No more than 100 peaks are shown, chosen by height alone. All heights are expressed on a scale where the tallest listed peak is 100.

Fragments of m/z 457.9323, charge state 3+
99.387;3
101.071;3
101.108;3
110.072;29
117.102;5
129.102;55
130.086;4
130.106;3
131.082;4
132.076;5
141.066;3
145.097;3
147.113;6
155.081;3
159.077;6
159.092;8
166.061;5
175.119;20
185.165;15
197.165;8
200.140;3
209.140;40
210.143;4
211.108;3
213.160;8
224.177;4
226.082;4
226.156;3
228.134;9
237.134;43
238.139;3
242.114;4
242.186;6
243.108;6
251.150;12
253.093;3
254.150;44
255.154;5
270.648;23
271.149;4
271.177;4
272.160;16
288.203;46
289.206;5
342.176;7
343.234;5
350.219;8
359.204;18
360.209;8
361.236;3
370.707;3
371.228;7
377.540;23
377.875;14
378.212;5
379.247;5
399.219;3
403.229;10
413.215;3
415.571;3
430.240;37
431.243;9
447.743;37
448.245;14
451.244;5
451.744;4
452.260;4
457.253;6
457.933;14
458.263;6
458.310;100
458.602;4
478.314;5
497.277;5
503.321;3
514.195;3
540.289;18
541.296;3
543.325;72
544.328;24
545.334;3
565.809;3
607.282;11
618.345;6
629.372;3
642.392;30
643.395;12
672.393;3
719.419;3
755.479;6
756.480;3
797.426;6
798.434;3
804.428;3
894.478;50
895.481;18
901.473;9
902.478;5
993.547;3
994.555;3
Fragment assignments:
mz,ion
175.119,y1 +R
288.203,y2 +I
403.229,y3 +D
540.289,y4 +H
270.648,y4^2
370.707,y6^2 +SL
797.426,y7 +G
399.219,y7^2
894.478,y8 +P
447.743,y8^2
993.547,y9 +V
497.277,y9^2
565.809,y10^2 +H
377.540,y10^3
242.186,b2 +KI
379.247,b3 +H
478.314,b4 +V
719.419,b7 +PGS
271.177,y2-NH3
224.177,b2-H2O
361.236,b3-H2O
101.108,a1
452.260,p-NH3^3
457.933,p^3
242.114,int PGS
254.150,int VPG
350.219,int IHV
607.282,int PGSLHD
110.072,immonium H
255.154,int VPG isotope
271.149,y4^2 isotope
289.206,y2 isotope
377.875,y10^3 isotope
378.212,y10^3 2nd isotope
448.245,y8^2 isotope
458.263,p^3 isotope
458.602,p^3 2nd isotope
541.296,y4 isotope
798.434,y7 isotope
895.481,y8 isotope
994.555,y9 isotope
Proposed sequence: KIHVPGSLHDIR
ID confidence: confident
Modified residues: none
Share of listed intensity explained: 41%
Backbone bonds with an ion: 10 of 11
Taxon: Paracoccus denitrificans
Neutral mass: 1370.775 Da
Probable second peptide in the scan: GTLVLAPSR [z=2] - b2 159.077, b3 272.160, y3 359.204, b4 371.228, y4 430.240, y5 543.325, y6 642.392, y7 755.479

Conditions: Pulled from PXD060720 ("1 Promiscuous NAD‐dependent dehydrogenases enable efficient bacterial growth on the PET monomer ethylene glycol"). Taxon: Paracoccus denitrificans SD1. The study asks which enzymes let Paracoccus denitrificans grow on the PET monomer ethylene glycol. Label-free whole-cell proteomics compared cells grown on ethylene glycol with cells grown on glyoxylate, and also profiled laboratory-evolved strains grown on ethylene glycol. The sample: material: cells. Proteolytic enzyme: trypsin. Fragmentation: HCD; instrument: Orbitrap Exploris 480.